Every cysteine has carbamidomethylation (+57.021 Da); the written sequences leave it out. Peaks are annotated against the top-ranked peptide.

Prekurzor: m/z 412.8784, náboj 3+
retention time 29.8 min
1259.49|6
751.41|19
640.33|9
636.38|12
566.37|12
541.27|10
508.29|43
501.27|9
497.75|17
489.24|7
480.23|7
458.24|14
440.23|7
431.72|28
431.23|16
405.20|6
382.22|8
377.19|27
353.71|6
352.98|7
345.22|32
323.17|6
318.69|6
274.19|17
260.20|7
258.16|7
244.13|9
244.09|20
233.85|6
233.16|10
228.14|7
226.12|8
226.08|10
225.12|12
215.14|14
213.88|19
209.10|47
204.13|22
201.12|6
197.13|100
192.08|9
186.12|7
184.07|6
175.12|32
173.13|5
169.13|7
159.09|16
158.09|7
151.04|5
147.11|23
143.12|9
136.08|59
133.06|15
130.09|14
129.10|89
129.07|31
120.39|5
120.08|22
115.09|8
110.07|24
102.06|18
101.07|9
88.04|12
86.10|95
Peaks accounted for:
| m/z | ion |
|---|---|
| 175.12 | y1 +R |
| 274.19 | y2 +V |
| 345.22 | y3 +A |
| 508.29 | y4 +Y |
| 636.38 | y5 +K |
| 751.41 | y6 +D |
| 497.75 | y8^2 +DQ |
| 158.09 | y1-17 |
| 431.23 | y7-18^2 |
| 431.72 | y7-17^2 |
| 489.24 | y8-17^2 |
| 225.12 | b2-18 |
| 102.06 | a1 |
| 215.14 | a2 |
| 86.10 | Imm-L/I |
| 88.04 | Imm-D |
| 101.07 | Imm-Q |
| 136.08 | Imm-Y |
Possible identities: {"EIDQDKYAVR": "99%"}
Formula: C53H85N15O19 | Theoretical neutral mass: 1235.6146 Da | Precursor mass error: -1.0 ppm | Bond coverage: 7 of 9 | Observed mass: 1235.613 Da | Cleavage: one end was not made by the enzyme | Order not shown by the fragments: E1-I2, D3-Q4

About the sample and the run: Species of origin: Homo sapiens. Sample conditions: strain: Saos-2; material: cells; genotype: adenoviral overexpression of DNp73beta; extract: co-immunoprecipitate. The proteins were cleaved with trypsin. Tandem mass spectra were obtained on Q Exactive HF by means of HCD fragmentation.